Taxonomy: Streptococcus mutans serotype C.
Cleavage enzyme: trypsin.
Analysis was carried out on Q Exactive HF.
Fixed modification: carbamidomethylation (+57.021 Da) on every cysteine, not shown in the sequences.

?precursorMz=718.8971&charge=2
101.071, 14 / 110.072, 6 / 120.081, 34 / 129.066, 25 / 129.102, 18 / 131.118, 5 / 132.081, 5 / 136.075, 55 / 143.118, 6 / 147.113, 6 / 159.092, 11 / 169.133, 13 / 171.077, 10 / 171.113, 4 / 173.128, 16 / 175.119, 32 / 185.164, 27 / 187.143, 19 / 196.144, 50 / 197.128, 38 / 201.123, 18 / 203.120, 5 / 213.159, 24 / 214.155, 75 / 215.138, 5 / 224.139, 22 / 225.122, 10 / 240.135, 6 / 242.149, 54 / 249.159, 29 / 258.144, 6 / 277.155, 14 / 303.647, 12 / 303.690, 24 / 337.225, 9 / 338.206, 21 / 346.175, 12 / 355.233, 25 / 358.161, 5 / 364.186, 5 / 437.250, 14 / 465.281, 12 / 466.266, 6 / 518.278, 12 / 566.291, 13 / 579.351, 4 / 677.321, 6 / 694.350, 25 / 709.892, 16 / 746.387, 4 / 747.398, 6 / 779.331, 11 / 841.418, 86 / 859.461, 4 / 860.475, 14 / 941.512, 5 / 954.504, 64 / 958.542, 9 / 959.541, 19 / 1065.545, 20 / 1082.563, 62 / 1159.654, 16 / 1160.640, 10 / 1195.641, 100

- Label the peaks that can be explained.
  175.119 = y1 | 437.250 = y3 | 566.291 = y4 | 694.350 = y5 | 841.418 = y6 | 954.504 = y7 | 1082.563 = y8 | 1195.641 = y9 | 242.149 = b2 | 355.233 = b3 | 677.321 = y5-NH3 | 1065.545 = y8-NH3 | 224.139 = b2-H2O | 225.122 = b2-NH3 | 337.225 = b3-H2O | 338.206 = b3-NH3 | 465.281 = b4-H2O | 466.266 = b4-NH3 | 579.351 = b5-NH3 | 101.071 = a1 | 214.155 = a2 | 709.892 = precursor-H2O^2 | 120.081 = immonium F | 136.075 = immonium Y

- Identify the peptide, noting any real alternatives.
  QILQLFQEYVR
Match confidence: 99%